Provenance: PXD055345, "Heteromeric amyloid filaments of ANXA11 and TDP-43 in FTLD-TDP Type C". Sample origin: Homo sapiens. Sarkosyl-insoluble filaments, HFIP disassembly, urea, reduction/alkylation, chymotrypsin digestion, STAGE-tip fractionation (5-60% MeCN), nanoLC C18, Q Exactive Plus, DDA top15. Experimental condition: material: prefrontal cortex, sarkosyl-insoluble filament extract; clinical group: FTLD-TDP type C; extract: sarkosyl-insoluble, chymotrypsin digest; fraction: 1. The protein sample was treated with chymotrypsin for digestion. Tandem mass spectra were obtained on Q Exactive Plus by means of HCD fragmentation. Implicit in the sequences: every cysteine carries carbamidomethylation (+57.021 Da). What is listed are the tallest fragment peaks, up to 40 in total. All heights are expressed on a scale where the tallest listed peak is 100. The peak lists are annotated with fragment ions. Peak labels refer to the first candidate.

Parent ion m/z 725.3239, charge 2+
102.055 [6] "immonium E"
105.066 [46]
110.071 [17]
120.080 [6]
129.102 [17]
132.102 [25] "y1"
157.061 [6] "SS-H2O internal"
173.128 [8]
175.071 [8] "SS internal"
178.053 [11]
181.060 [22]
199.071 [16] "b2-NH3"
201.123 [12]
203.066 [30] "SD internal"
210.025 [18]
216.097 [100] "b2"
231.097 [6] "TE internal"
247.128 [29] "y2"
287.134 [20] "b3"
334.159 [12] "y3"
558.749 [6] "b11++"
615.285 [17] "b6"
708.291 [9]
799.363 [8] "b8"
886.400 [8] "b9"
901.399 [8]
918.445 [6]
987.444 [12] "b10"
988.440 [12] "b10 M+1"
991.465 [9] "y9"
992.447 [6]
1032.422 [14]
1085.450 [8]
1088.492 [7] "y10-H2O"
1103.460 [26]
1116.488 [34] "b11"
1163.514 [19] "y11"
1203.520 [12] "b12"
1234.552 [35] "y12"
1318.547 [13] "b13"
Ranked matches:
#1 SQAGDRPSSTESDL: 0.99
Modifications: none
Molecular formula: C56H92N18O27
Monoisotopic mass: 1448.6379 Da
Precursor error: -3.2 ppm
Matched intensity: 66%
Cleavages seen: 10 of 13
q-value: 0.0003
Source protein: IQ motif and SEC7 domain-containing protein 1 (IQSEC1, Q6DN90)
Residues: 319-332
Residues whose order the peaks leave open: S1-Q2, G4-D5, P7-S8